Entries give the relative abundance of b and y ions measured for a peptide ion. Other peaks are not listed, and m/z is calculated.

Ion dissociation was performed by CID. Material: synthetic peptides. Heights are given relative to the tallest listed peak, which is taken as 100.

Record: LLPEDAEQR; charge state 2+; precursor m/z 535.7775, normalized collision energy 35
175.119 1 y1
227.175 4 b2
303.178 1 y2
324.228 1 b3
422.693 100 y7(2+)
432.220 1 y3
453.271 1 b4
479.235 1 y8(2+)
503.257 1 y4
568.298 1 b5
618.284 1 y5
639.335 1 b6
747.327 1 y6
768.377 1 b7
844.380 16 y7
896.436 1 b8
957.464 1 y8

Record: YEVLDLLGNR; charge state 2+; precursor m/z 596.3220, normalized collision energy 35
175.119 4 y1
286.679 1 y5(2+)
289.162 9 y2
293.113 64 b2
344.193 6 y6(2+)
346.183 78 y3
392.182 43 b3
450.269 9 y8(2+)
459.267 42 y4
505.266 23 b4
572.352 68 y5
620.293 95 b5
687.378 78 y6
733.377 30 b6
800.462 71 y7
846.461 72 b7
899.531 100 y8
903.482 9 b8
1017.525 10 b9
1028.573 4 y9

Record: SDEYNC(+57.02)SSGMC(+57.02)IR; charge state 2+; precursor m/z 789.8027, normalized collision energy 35
288.203 17 y2
332.109 16 b3
362.167 1 y6(2+)
448.234 92 y3
495.172 20 b4
542.720 16 y9(2+)
579.274 30 y4
609.215 29 b5
624.252 17 y10(2+)
636.296 79 y5
688.773 36 y11(2+)
723.328 95 y6
746.287 16 y12(2+)
769.246 29 b6
810.360 87 y7
856.278 23 b7
943.310 18 b8
970.390 78 y8
1000.331 7 b9
1084.433 100 y9
1131.372 23 b10
1247.497 30 y10
1291.402 11 b11
1376.539 6 y11
1404.486 29 b12

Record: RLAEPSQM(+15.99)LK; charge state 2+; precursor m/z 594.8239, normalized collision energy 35
260.197 13 y2
270.192 3 b2
284.166 1 b5(2+)
327.682 2 b6(2+)
341.230 11 b3
360.191 1 y6(2+)
391.711 2 b7(2+)
407.232 11 y3
460.231 4 y8(2+)
465.229 41 b8(2+)
470.272 100 b4
521.771 15 b9(2+)
535.291 3 y4
567.325 3 b5
622.323 1 y5
654.357 8 b6
719.376 59 y6
782.416 29 b7
848.418 4 y7
919.455 3 y8
929.451 26 b8
1032.539 7 y9
1042.535 31 b9

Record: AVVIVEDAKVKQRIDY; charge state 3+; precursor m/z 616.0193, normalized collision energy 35
182.081 2 y1
270.181 9 b3
297.108 1 y2
347.680 1 y5(2+)
383.265 4 b4
410.192 1 y3
411.727 1 y6(2+)
461.261 6 y7(2+)
463.271 1 b9(2+)
482.334 2 b5
512.805 1 b10(2+)
525.309 14 y8(2+)
560.827 12 y9(2+)
566.293 3 y4
576.853 3 b11(2+)
618.341 1 y10(2+)
640.882 2 b12(2+)
682.862 21 y11(2+)
694.352 4 y5
718.933 1 b13(2+)
726.403 4 b7
732.396 75 y12(2+)
775.475 4 b14(2+)
788.938 82 y13(2+)
797.440 1 b8
822.447 2 y6
832.988 15 b15(2+)
838.473 100 y14(2+)
888.007 1 y15(2+)
921.515 5 y7
925.535 1 b9
1024.604 1 b10
1049.610 1 y8
1120.647 1 y9
1152.699 1 b11
1235.674 1 y10
1280.757 1 b12
1364.717 1 y11

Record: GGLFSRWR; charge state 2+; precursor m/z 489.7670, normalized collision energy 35
175.119 19 y1
228.134 21 b3
302.669 5 y4(2+)
361.198 40 y2
375.203 9 b4
376.204 21 y5(2+)
402.711 6 b7(2+)
432.746 30 y6(2+)
461.256 100 y7(2+)
462.235 38 b5
517.299 3 y3
604.331 16 y4
618.336 33 b6
751.400 10 y5
804.415 34 b7
864.484 1 y6
921.505 1 y7

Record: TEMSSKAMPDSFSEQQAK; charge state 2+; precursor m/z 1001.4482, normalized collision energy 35
346.208 1 y3
362.138 2 b3
449.170 1 b4
474.267 3 y4
482.217 1 b9(2+)
520.238 1 y9(2+)
536.202 2 b5
603.310 2 y5
634.285 2 y11(2+)
656.781 1 b12(2+)
664.297 5 b6
690.342 6 y6
700.297 2 b13(2+)
733.851 5 y13(2+)
735.334 16 b7
777.367 2 y14(2+)
820.883 2 y15(2+)
828.848 1 b15(2+)
837.410 3 y7
866.375 39 b8
886.403 17 y16(2+)
892.877 1 b16(2+)
924.442 24 y8
928.396 5 b17(2+)
950.924 2 y17(2+)
963.427 2 b9
1039.469 3 y9
1078.454 13 b10
1136.522 100 y10
1165.486 1 b11
1267.562 32 y11
1312.555 3 b12
1338.599 34 y12
1399.587 1 b13
1466.694 3 y13
1528.629 3 b14
1553.726 1 y14
1640.758 1 y15
1656.688 1 b15
1784.747 1 b16
1855.784 1 b17

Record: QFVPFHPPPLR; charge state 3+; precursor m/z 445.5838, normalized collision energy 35
175.119 1 y1
193.132 1 y3(2+)
241.658 1 y4(2+)
276.134 3 b2
288.203 1 y2
290.184 22 y5(2+)
375.203 2 b3
378.695 2 b6(2+)
385.256 1 y3
427.221 15 b7(2+)
432.248 4 y7(2+)
472.255 1 b4
480.774 100 y8(2+)
482.309 2 y4
530.309 16 y9(2+)
579.361 10 y5
716.420 1 y6
756.383 1 b6
853.436 1 b7
1059.610 1 y9

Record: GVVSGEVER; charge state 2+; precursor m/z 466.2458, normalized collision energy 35
157.097 13 b2
175.119 3 y1
256.166 29 b3
295.151 1 y5(2+)
304.162 8 y2
338.667 1 y6(2+)
343.198 28 b4
388.201 100 y7(2+)
400.219 5 b5
403.230 8 y3
529.262 5 b6
532.273 9 y4
589.294 49 y5
628.330 6 b7
676.326 95 y6
757.373 6 b8
775.394 57 y7

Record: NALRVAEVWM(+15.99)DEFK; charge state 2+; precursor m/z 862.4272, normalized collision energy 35
294.181 13 y2
299.171 1 b3
423.224 10 y3
427.248 1 b8(2+)
455.272 5 b4
520.288 3 b9(2+)
538.251 9 y4
550.242 2 y8(2+)
554.341 4 b5
593.805 3 b10(2+)
625.378 11 b6
635.295 1 y10(2+)
651.319 1 b11(2+)
685.286 9 y5
713.345 2 y11(2+)
715.840 3 b12(2+)
754.421 36 b7
769.887 4 y12(2+)
789.375 5 b13(2+)
805.406 3 y13(2+)
853.489 100 b8
871.365 9 y6
970.434 16 y7
1039.568 27 b9
1099.476 5 y8
1170.514 6 y9
1186.604 12 b10
1269.582 4 y10
1301.631 26 b11
1425.683 1 y11
1430.673 25 b12
1538.767 1 y12
1577.742 10 b13